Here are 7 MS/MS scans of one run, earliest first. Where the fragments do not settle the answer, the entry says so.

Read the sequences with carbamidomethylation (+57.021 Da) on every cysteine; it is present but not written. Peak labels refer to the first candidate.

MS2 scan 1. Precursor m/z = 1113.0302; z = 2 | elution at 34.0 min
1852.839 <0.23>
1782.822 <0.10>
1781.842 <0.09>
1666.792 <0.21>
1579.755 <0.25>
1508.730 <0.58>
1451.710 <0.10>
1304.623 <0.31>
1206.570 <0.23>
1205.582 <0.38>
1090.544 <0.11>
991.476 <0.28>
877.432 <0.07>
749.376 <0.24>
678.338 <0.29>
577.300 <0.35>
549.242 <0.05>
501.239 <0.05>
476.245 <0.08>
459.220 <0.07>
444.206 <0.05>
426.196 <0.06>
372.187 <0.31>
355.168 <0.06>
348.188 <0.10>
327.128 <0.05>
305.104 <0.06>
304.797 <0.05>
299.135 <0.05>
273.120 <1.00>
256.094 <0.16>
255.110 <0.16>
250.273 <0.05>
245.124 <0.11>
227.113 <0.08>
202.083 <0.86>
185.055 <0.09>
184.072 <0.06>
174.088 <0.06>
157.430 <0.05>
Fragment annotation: a2+ (174.088); b2-H2O+ (184.072); b2-NH3+ (185.055); b2+ (202.083); a3+ (245.124); b3-H2O+ (255.110); b3-NH3+ (256.094); b3+ (273.120); y3+ (348.188); b4-NH3+ (355.168); b4+ (372.187); b5-NH3+ (426.196); y4-NH3+ (459.220); y4+ (476.245); y5+ (577.300); y6+ (678.338); y7+ (749.376); y8+ (877.432); y9+ (991.476); y10+ (1090.544); y11+ (1205.582); y12+ (1304.623); y13+ (1451.710); y14+ (1508.730); y15+ (1579.755); y16+ (1666.792); y17+ (1781.842); y18+ (1852.839)
Assignment: NSAVADSAGFVDVNQATTQSNK isolated at M+1
How sure: firm

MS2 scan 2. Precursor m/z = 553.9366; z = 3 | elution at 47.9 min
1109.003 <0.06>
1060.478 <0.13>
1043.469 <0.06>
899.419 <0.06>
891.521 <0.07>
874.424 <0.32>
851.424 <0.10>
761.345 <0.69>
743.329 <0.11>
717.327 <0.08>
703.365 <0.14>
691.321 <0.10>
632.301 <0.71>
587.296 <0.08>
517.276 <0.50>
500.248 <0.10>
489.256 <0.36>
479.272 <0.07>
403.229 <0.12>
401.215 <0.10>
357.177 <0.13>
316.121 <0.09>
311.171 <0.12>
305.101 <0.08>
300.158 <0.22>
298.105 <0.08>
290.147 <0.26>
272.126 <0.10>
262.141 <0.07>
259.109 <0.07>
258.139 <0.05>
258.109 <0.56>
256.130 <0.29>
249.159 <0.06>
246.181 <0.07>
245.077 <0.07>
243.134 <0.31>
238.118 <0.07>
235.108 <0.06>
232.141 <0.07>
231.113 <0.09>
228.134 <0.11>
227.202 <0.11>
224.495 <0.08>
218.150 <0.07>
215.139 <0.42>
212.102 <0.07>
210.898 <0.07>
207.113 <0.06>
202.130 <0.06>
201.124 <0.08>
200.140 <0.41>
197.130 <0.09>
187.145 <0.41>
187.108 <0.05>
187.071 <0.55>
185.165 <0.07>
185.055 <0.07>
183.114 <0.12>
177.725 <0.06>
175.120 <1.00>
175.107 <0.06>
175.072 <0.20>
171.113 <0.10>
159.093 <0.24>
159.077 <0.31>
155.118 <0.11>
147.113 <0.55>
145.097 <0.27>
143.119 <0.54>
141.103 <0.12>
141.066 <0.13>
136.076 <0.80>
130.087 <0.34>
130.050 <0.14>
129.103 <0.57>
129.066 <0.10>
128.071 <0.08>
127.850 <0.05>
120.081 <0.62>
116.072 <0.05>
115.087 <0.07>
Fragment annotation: a2+ (159.077); y1+ (175.120); b2+ (187.071); b3+ (258.109); y2+ (290.147); int LEG (300.158); b4+ (357.177); y3+ (403.229); y4-NH3+ (500.248); y4+ (517.276); y5+ (632.301); y6-H2O+ (743.329); y6+ (761.345); y7+ (874.424); y9-NH3+ (1043.469); y9+ (1060.478)
Assignment: ADAVLEGELEDNLDR isolated at M+1
How sure: firm

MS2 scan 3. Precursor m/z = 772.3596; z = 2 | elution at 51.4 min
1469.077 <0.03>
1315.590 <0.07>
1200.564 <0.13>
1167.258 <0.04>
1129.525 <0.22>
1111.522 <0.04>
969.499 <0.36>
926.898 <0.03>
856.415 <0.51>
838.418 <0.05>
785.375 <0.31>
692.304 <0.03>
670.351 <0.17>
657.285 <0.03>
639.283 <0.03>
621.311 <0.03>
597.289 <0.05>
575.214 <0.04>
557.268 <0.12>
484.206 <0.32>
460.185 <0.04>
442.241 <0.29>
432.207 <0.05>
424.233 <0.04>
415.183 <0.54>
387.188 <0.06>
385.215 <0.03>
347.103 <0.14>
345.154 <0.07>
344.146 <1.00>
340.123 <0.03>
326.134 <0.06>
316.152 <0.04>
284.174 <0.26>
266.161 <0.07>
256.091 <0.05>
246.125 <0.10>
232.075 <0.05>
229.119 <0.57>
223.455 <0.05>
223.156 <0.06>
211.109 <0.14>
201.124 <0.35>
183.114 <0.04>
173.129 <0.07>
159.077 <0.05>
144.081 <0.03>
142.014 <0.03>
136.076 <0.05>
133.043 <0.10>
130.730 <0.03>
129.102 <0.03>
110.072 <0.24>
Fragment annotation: H immonium (110.072); y1-H2O+ (129.102); C(cam) immonium (133.043); int GT (159.077); a2+ (201.124); b2-H2O+ (211.109); b2+ (229.119); int AC (232.075); y2-H2O+ (266.161); y2+ (284.174); a3+ (316.152); b3-H2O+ (326.134); b3+ (344.146); int DAC (347.103); y3+ (385.215); a4+ (387.188); b4+ (415.183); y4-H2O+ (424.233); y4+ (442.241); int IDAC (460.185); y5+ (557.268); b5+ (575.214); y6+ (670.351); y7+ (785.375); y8-H2O+ (838.418); y8+ (856.415); y9+ (969.499); y10-H2O+ (1111.522); y10+ (1129.525); y11+ (1200.564); y12+ (1315.590)
Assignment: (fo)-SIDACLADLDGTHK
How sure: good

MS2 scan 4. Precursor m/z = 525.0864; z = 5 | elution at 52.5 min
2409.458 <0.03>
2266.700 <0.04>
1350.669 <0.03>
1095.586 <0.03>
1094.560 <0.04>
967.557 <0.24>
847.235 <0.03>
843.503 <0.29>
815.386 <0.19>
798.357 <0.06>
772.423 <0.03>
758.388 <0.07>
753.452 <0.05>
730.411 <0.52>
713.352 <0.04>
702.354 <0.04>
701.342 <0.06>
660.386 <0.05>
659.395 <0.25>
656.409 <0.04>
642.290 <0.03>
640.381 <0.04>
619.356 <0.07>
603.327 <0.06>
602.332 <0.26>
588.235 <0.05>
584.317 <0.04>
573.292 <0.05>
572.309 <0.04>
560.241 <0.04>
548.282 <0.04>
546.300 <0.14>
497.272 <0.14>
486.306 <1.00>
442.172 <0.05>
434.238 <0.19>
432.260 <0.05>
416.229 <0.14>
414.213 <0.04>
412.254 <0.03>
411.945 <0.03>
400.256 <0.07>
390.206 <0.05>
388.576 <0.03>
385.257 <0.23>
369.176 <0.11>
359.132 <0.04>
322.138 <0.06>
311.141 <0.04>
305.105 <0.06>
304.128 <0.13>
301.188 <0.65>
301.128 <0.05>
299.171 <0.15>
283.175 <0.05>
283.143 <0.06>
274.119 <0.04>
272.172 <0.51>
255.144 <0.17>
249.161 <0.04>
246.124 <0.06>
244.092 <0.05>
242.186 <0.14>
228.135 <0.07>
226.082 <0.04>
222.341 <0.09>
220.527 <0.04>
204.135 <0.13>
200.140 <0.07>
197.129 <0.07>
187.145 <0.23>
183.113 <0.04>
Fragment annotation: y2-NH3+ (255.144); y2+ (272.172); int SSF-H2O (304.128); int SSF (322.138); int PVDG (369.176); y3+ (385.257); y4+ (486.306); b5+ (573.292); y6+ (656.409); b6+ (701.342); b7-NH3+ (798.357); b7+ (815.386); y9+ (967.557)
Assignment: KVEESQNISSFYLKPVDGITLPR isolated at M+1
How sure: good

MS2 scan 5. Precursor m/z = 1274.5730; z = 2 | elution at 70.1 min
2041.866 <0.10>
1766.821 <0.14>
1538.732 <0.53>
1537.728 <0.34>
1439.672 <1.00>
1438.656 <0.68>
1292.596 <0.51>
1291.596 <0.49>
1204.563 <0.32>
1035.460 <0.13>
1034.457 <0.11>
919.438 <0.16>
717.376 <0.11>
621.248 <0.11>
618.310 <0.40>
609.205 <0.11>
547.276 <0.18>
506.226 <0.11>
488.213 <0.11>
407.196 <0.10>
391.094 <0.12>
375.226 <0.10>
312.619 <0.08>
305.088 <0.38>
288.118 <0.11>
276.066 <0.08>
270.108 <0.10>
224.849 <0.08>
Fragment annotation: b3-H2O+ (270.108); int DC (276.066); b3+ (288.118); y3+ (375.226); b5-H2O+ (488.213); b5+ (506.226); y5+ (547.276); y6+ (618.310); b6+ (621.248); y7+ (717.376); y9+ (919.438); y10+ (1034.457); y10+ isotope (1035.460); y12+ (1204.563); y13+ (1291.596); y13+ isotope (1292.596); y14+ (1438.656); y15+ (1537.728); y15+ isotope (1538.732)
Assignment: ASEFADCDIVFSGLDSDVAGDVEK isolated at M+2
How sure: firm

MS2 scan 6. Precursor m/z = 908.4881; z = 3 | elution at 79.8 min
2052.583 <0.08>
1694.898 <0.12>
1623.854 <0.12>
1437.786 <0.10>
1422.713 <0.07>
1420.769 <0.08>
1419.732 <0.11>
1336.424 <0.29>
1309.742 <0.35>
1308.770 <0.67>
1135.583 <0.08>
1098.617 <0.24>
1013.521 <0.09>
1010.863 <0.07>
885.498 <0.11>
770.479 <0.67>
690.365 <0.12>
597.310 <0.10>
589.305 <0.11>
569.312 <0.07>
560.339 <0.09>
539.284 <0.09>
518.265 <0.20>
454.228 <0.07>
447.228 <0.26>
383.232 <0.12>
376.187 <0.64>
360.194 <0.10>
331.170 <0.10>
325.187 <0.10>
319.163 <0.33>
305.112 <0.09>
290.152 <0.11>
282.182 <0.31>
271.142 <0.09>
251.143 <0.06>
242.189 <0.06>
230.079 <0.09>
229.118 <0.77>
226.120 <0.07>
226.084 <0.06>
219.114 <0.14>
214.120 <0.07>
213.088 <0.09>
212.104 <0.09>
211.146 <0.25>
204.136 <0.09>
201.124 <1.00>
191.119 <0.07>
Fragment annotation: int FA-CO (191.119); a2+ (201.124); y2+ (204.136); int PI (211.146); int DP (213.088); int NV (214.120); int FA (219.114); b2+ (229.118); int LK (242.189); int AAQ (271.142); int PIA (282.182); int FAA (290.152); y3+ (319.163); int PIN (325.187); b3+ (376.187); int TPIA (383.232); b4+ (447.228); int EPIN (454.228); b5+ (518.265); int PINVD (539.284); y5+ (560.339); b6+ (589.305); y7+ (770.479); y8+ (885.498); y10+ (1098.617); y12+ (1308.770); y13-NH3+ (1420.769); y13+ (1437.786); y14+ (1623.854); y15+ (1694.898)
Assignment: DIFAAAQTPIAWEPINVDPILKN(deam)GK isolated at M+1
How sure: fair

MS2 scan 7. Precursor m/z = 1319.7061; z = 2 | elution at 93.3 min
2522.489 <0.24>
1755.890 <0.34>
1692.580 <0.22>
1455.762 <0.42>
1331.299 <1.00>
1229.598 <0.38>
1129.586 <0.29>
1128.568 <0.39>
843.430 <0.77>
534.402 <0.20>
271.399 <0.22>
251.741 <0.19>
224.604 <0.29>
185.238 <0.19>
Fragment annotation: y7+ (843.430); y10+ (1128.568); y11+ (1229.598); y13+ (1455.762)
Assignment: EPLPEGLFWLLLTGEVPSEQQVR isolated at M+1
How sure: tentative

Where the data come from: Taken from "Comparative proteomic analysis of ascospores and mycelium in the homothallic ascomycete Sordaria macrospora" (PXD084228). Taxon: Sordaria macrospora. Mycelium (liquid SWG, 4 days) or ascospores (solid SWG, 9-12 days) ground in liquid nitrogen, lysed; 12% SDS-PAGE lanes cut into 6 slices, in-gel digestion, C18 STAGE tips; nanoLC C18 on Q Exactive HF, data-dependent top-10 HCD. Sample details: genotype: wild type; medium: SWG medium. Digestion was done with trypsin. Spectra were acquired by HCD fragmentation; the instrument was Q Exactive HF.